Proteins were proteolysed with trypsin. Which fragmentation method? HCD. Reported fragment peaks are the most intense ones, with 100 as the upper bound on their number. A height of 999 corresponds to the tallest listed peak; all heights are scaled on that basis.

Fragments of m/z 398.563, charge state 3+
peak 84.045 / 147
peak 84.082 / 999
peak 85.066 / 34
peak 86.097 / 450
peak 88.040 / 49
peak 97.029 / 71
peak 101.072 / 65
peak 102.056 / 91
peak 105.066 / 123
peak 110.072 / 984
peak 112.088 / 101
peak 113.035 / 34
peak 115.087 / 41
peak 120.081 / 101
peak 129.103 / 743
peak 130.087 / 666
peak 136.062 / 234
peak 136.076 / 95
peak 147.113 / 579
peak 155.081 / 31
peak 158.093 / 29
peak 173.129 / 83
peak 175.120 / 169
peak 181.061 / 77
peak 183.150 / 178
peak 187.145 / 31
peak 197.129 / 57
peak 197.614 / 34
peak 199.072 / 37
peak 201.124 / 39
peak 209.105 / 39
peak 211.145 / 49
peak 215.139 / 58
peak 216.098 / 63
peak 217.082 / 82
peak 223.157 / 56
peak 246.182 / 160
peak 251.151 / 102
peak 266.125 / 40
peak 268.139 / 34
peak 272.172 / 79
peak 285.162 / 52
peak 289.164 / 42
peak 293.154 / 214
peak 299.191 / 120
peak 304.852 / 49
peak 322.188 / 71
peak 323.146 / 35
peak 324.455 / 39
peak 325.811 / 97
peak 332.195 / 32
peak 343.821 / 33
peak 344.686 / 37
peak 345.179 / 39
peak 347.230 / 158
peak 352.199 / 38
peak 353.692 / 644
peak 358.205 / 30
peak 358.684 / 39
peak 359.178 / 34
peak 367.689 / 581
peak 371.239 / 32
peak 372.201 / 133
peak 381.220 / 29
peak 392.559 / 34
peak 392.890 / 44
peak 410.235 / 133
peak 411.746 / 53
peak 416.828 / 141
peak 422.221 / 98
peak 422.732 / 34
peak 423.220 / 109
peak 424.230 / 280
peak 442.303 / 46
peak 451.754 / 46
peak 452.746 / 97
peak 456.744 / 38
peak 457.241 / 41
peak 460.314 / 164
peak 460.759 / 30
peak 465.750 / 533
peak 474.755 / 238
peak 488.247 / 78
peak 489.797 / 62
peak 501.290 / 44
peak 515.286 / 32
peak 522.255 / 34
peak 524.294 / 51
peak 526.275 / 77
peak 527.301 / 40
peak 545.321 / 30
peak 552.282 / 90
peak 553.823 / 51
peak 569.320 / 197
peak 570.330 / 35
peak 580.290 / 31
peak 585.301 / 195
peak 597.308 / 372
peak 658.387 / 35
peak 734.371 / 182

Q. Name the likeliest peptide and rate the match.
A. SQRPGAHLTVK (0.99)

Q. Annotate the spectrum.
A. 84.045 [Q-NH3 immonium], 84.082 [K-NH3 immonium], 86.097 [L/I immonium], 101.072 [Q immonium], 110.072 [H immonium], 112.088 [R-NH3 immonium], 129.103 [y1-H2O], 130.087 [y1-NH3], 147.113 [y1], 155.081 [int(PG)], 173.129 [int(TV-CO)], 187.145 [int(LT-CO)], 197.129 [int(LT-H2O)], 199.072 [b2-NH3], 201.124 [int(TV)], 209.105 [int(AH)], 215.139 [int(LT)], 216.098 [b2], 223.157 [int(HL-CO)], 246.182 [y2], 251.151 [int(HL)], 266.125 [int(GAH)], 299.191 [y5²⁺], 322.188 [int(AHL)], 347.230 [y3], 352.199 [int(HLT)], 358.684 [b7-H2O²⁺], 359.178 [b7-NH3²⁺], 367.689 [b7²⁺], 372.201 [b3], 392.559 [precursor-H2O³⁺], 392.890 [precursor-NH3³⁺], 411.746 [y8²⁺], 424.230 [b8²⁺], 442.303 [y4-H2O], 460.314 [y4], 465.750 [b9-H2O²⁺], 474.755 [b9²⁺], 489.797 [y9²⁺], 515.286 [b10-H2O²⁺], 524.294 [b10²⁺], 526.275 [b5], 553.823 [y10²⁺], 569.320 [a6], 580.290 [b6-NH3], 597.308 [b6], 734.371 [b7]

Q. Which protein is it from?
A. Heterogeneous nuclear ribonucleoprotein A1 (HNRNPA1, P09651), residues 95 to 105; it is shared, with other genes numbering 1.

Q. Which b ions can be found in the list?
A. b2, b3, b5, b6, b7, b8, b9 and b10.